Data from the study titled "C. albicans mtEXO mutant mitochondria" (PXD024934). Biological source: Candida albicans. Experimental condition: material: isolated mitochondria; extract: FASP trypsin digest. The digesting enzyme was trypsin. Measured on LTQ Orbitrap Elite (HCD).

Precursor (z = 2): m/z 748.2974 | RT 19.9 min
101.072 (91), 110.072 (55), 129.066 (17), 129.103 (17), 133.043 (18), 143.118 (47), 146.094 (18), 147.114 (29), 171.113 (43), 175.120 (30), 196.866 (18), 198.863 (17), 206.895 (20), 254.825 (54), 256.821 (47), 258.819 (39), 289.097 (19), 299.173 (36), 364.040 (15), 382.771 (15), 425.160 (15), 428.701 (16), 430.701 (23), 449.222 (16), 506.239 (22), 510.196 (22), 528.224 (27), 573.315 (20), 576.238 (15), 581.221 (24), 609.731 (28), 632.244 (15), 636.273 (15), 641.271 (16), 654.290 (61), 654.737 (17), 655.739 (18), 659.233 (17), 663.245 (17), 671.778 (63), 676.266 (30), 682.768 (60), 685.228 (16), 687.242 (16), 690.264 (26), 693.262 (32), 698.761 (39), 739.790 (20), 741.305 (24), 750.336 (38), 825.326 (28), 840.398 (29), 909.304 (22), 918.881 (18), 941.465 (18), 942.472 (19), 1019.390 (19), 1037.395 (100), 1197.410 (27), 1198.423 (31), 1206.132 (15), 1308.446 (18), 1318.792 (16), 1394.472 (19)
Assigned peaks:
* 147.114 = y1
* 449.222 = y4
* 506.239 = y5
* 1037.395 = y9
* 1197.410 = y10
* 663.245 = y11^2
* 698.761 = y12^2
* 171.113 = b2
* 299.173 = b3
* 693.262 = b6
* 581.221 = b10^2
* 609.731 = b11^2
* 129.103 = y1-H2O
* 1019.390 = y9-H2O
* 510.196 = y9-H2O^2
* 1308.446 = y11-NH3
* 654.737 = y11-NH3^2
* 143.118 = a2
* 739.790 = precursor-NH3^2
* 101.072 = immonium Q
* 110.072 = immonium H
* 133.043 = immonium C(cam)
* 1198.423 = y10+i
Best hit: VAQC(+57.02)PDC(+57.02)HGNGMK + a sodium ion in place of a proton (+21.982 Da) (site open) (strong, 90%)
From protein: Type I HSP40 co-chaperone (YDJ1, A0A1D8PSQ3)
Position in protein: 151-163
Protein's organism: Candida albicans
Precursor neutral mass: 1494.580 Da